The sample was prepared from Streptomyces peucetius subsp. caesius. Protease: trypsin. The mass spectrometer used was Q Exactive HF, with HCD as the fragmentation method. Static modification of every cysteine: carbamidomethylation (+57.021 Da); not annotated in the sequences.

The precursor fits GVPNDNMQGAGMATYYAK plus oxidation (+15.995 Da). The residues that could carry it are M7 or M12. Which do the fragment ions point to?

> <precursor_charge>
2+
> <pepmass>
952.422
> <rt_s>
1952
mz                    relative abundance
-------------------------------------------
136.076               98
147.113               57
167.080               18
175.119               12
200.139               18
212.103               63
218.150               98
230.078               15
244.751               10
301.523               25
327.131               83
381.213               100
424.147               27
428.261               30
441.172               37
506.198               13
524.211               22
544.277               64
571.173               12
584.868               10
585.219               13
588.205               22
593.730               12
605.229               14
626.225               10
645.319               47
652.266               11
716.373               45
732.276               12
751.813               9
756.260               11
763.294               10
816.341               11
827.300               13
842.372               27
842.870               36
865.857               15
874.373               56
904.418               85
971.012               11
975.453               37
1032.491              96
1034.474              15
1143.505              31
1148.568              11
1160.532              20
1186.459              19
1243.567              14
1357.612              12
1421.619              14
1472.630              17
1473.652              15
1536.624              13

The evidence from y8 at 904.418, y9 at 975.453 and y10 at 1032.491 fits M7 and not M12. Site = M7; peptide = GVPNDNM[+15.9949]QGAGMATYYAK.

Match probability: 99%
Annotation:
  136.076 immonium Y
  147.113 y1
  200.139 y2-H2O
  212.103 int PN
  218.150 y2
  230.078 int ND
  327.131 int YY
  381.213 y3
  441.172 int PNDN
  544.277 y4
  588.205 int PNDNM[+15.9949]
  645.319 y5
  716.373 y6
  842.372 y16-CH4SO 2+
  842.870 y16-CH4SO 2+ isotope
  865.857 y16-NH3 2+
  874.373 y16 2+
  904.418 y8
  975.453 y9
  1032.491 y10
  1143.505 y11-NH3
  1160.532 y11
  1357.612 y13-CH4SO
  1421.619 y13
  1536.624 y14